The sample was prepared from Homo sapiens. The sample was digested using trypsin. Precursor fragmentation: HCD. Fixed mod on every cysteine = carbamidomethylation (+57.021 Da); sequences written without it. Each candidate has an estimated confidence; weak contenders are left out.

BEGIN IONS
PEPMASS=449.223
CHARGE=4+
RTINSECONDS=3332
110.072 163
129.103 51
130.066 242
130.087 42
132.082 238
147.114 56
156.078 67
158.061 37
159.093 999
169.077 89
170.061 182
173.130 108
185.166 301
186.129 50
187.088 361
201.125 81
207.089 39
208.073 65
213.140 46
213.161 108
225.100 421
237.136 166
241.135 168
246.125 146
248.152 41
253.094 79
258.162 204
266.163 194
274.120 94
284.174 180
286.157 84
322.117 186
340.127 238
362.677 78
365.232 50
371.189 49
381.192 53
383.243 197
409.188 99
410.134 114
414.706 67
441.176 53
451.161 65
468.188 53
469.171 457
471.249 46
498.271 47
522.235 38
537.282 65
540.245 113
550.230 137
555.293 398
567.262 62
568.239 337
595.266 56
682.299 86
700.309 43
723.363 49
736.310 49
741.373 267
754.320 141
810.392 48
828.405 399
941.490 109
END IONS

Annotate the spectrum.
159.093 [immonium W], 469.171 [b4], 225.100 [b2], 828.405 [y7], 555.293 [y5], 568.239 [b5], 185.166 [internal VL-CO], 741.373 [y6], 340.127 [b3], 258.162 [internal VW-CO], 383.243 [y3], 266.163 [y2-H2O], 322.117 [b3-H2O], 284.174 [y2], 237.136 [internal VH], 110.072 [immonium H], 246.125 [internal SW-CO], 754.320 [b6], 550.230 [b5-H2O], 540.245 [a5], 941.490 [y8], 173.130 [internal LS-CO], 213.161 [internal VL], 409.188 [internal GDVH], 274.120 [internal SW], 286.157 [internal VW], 201.125 [internal LS], 253.094 [internal HD], 362.677 [y6-NH3++], 414.706 [y7++], 451.161 [b4-H2O], 537.282 [y5-H2O], 147.114 [y1], 441.176 [a4], 129.103 [y1-H2O], 365.232 [y3-H2O], 723.363 [y6-H2O], 371.189 [y6++], 736.310 [b6-H2O], 810.392 [y7-H2O], 498.271 [y4], 471.249 [y8++], 130.087 [y1-NH3], 207.089 [b2-H2O]

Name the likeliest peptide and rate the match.
SHDQ(+0.98)VWVLSWGDVHK, 0.99

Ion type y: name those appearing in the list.
y1, y2, y3, y4, y5, y6, y7 and y8.

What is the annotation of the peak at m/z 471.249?
At m/z 471.249: y8++, corresponding to the last 8 residues (LSWGDVHK), charge 2+.

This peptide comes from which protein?
Follistatin-related protein 4 (FSTL4, Q6MZW2), residues 552 to 566.